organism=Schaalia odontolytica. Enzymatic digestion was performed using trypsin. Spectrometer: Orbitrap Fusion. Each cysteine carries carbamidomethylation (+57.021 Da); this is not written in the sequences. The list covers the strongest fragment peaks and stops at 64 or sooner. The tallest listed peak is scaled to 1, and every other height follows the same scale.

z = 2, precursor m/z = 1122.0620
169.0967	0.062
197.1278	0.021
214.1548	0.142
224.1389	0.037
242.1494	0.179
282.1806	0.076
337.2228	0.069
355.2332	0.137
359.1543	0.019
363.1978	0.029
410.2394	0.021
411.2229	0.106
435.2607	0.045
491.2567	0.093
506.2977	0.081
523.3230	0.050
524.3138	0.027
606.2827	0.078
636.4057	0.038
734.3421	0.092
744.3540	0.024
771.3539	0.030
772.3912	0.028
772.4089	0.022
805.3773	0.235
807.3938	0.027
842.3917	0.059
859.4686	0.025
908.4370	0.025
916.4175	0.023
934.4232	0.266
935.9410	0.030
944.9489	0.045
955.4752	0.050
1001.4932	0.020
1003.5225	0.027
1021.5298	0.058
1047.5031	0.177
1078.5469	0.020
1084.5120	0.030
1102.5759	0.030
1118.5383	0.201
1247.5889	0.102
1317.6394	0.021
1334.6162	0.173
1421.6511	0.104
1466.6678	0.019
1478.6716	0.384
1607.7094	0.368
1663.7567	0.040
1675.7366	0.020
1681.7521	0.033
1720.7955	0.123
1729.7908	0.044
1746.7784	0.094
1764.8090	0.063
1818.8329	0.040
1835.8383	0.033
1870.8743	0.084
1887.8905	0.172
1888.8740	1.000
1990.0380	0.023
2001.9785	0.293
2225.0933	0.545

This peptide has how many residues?
It contains 21 residues.

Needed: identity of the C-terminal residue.
Arginine, R.

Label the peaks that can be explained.
169.0967 = int PA, 214.1548 = a2, 224.1389 = b2-H2O, 242.1494 = b2, 282.1806 = int LPA, 337.2228 = b3-H2O, 355.2332 = b3, 363.1978 = y3, 411.2229 = int PAIE, 435.2607 = b4-NH3, 491.2567 = y4, 506.2977 = b5-NH3, 523.3230 = b5, 606.2827 = y5, 636.4057 = b6, 734.3421 = y6, 805.3773 = y7, 916.4175 = y8-H2O, 934.4232 = y8, 935.9410 = y18-H2O++, 944.9489 = y18++, 1001.4932 = y19++, 1047.5031 = y9, 1118.5383 = y10, 1247.5889 = y11, 1334.6162 = y12, 1421.6511 = y13, 1478.6716 = y14, 1607.7094 = y15, 1720.7955 = y16, 1870.8743 = y18-H2O, 1888.8740 = y18, 2001.9785 = y19

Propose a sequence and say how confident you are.
QILPAIEGSSEALEAQDQSTR (confidence 0.99)

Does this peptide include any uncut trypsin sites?
No site was missed.

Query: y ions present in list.
y3, y4, y5, y6, y7, y8, y9, y10, y11, y12, y13, y14, y15, y16, y18 and y19.

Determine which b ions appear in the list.
b2, b3, b5 and b6.